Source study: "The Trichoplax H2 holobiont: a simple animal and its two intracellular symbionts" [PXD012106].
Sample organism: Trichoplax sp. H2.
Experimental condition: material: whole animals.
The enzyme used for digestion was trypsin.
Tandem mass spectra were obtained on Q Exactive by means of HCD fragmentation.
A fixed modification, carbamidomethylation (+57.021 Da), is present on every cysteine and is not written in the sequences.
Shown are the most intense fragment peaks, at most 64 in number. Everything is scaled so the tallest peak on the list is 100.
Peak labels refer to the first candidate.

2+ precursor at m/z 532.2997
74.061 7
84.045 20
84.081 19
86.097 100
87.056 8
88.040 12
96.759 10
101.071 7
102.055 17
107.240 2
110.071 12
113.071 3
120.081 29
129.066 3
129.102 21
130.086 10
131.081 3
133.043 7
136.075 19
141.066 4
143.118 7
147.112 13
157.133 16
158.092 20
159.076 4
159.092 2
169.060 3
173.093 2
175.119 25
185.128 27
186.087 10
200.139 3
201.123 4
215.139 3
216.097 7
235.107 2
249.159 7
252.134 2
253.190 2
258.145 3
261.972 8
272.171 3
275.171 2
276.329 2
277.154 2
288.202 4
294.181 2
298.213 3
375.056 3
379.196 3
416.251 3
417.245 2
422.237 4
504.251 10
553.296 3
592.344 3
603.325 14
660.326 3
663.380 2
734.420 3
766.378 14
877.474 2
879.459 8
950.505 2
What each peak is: 175.119 is y_1 +R, 504.251 is y_5, 603.325 is y_6 +V, 766.378 is y_7 +Y, 879.459 is y_8 +L, 950.505 is y_9 +A, 185.128 is b_2 +IA, 298.213 is b_3 +L, 158.092 is y_1-NH3, 157.133 is a_2, 101.071 is internal-AG-CO, 129.066 is internal-AG, 186.087 is internal-NA, 216.097 is internal-AGS, 249.159 is internal-LY-CO, 277.154 is internal-LY, 86.097 is immonium L/I, 87.056 is immonium N, 136.075 is immonium Y
First choice: IALYVNAGSR
Confidence: 99%
PTMs: none; Elemental formula: C47H78N14O14; Calculated monoisotopic mass: 1062.5822 Da; Mass error: +2.5 ppm; Intensity explained: 52%; Source protein: Peptidase M16 N-terminal domain-containing protein (TRIADDRAFT_53663, B3RPU3); Precursor neutral mass: 1062.585 Da